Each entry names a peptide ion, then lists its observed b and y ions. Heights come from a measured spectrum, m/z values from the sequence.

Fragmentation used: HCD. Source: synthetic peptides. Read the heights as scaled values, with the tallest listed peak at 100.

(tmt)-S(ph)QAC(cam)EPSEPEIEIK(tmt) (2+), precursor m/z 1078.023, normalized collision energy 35
376.276 100 y1
397.169 23 b1
489.360 60 y2
525.227 5 b2
596.264 16 b3
618.402 42 y3
635.858 2 y9++
731.486 25 y4
756.295 9 b4
860.529 4 y5
885.338 23 b5
957.582 87 y6
982.390 1 b6
1086.624 7 y7
1173.656 5 y8
1198.465 5 b8
1270.709 50 y9
1399.752 7 y10
1559.782 4 y11
1630.820 4 y12
1758.878 1 y13

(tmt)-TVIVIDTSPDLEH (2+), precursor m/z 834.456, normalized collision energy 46
156.077 100 y1
285.119 7 y2
331.218 56 b1
398.203 3 y3
430.286 89 b2
543.370 98 b3
610.283 3 y5
642.439 64 b4
755.523 10 b5
870.550 19 b6
971.597 2 b7

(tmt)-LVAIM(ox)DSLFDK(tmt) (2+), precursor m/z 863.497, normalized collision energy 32
343.254 71 b1
376.276 100 y1
442.323 65 b2
491.303 21 y2
513.360 65 b3
626.444 49 b4
638.371 22 y3
692.373 2 y10++
751.455 11 y4
773.479 7 b5
838.487 58 y5
888.506 19 b6
953.514 22 y6
975.538 5 b7
1088.622 6 b8
1100.550 13 y7
1213.634 8 y8
1235.691 4 b9
1284.671 17 y9
1350.718 18 b10
1383.739 13 y10

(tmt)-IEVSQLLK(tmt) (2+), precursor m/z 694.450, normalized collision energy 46
343.254 50 b1
376.276 46 y1
472.297 100 b2
489.360 24 y2
571.365 28 b3
602.444 12 y3
658.397 25 b4
730.502 3 y4
786.456 24 b5
817.534 7 y5
899.540 7 b6
916.603 2 y6
1012.624 1 b7
1045.646 2 y7

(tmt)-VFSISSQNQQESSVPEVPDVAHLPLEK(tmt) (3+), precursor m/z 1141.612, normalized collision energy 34
329.239 7 b1
358.231 1 y4++
376.276 11 y1
476.307 8 b2
483.303 1 y6++
505.318 7 y2
563.339 10 b3
618.402 3 y3
674.395 9 y10++
676.423 22 b4
715.455 100 y4
723.930 3 y11++
763.455 18 b5
828.539 22 y5
836.977 11 y13++
850.487 8 b6
965.598 12 y6
978.546 17 b7
1036.635 8 y7
1092.589 14 b8
1135.704 4 y8
1220.647 15 b9
1250.731 1 y9
1347.783 20 y10
1446.852 2 y11
1477.748 5 b11
1564.781 3 b12
1575.894 1 y12
1651.812 5 b13
1672.947 17 y13
1750.881 6 b14

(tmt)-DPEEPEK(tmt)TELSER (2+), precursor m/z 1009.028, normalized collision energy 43
175.119 30 y1
304.162 4 y2
345.197 100 b1
391.194 6 y3
442.250 3 b2
504.278 19 y4
546.317 3 y7++
571.292 14 b3
633.320 4 y5
659.364 11 y9++
700.335 10 b4
723.885 2 y10++
734.368 5 y6
757.393 3 b9++
788.407 2 y11++
836.933 12 y12++
926.430 2 b6
1091.626 5 y7
1283.688 1 b7
1317.721 10 y9
1446.764 2 y10
1672.859 5 y12

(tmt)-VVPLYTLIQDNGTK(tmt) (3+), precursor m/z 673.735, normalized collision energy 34
329.239 12 b1
376.276 100 y1
428.307 62 b2
477.323 25 y2
534.345 50 y3
638.444 100 b4
648.388 50 y4
763.415 100 y5
801.507 50 b5
891.473 62 y6
902.555 75 b6
1004.557 25 y7
1015.639 62 b7
1128.723 25 b8

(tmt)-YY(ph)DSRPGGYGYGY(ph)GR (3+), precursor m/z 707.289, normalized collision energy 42
175.119 53 y1
232.140 12 y2
393.234 35 b1
497.715 14 b5++
532.192 25 y4
563.721 17 y10++
603.263 9 b8++
636.263 21 b2
684.795 4 b9++
685.288 80 y12++
695.255 16 y5
713.306 12 b10++
742.801 5 y13++
751.290 100 b3
752.276 65 y6
794.837 7 b11++
823.348 8 b12++
838.322 10 b4
915.340 14 y7
972.361 21 y8
973.373 11 b14++
1029.383 26 y9
1126.435 59 y10

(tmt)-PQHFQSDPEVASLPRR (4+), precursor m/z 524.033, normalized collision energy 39
175.119 15 y1
214.640 1 y3++
296.674 21 b3++
342.201 2 y9+++
350.217 3 y6++
370.208 6 b4++
399.751 12 y7++
428.273 8 y3
434.237 8 b5++
455.282 43 b2
464.272 3 y8++
477.753 2 b6++
512.799 100 y9++
535.267 18 b7++
570.312 5 y10++
592.340 28 b3
613.828 12 y11++
628.389 3 y5
648.315 6 b9++
677.857 8 y12++
697.849 2 b10++
699.426 3 y6
739.409 4 b4
751.392 4 y13++
798.494 2 y7
1069.526 1 b7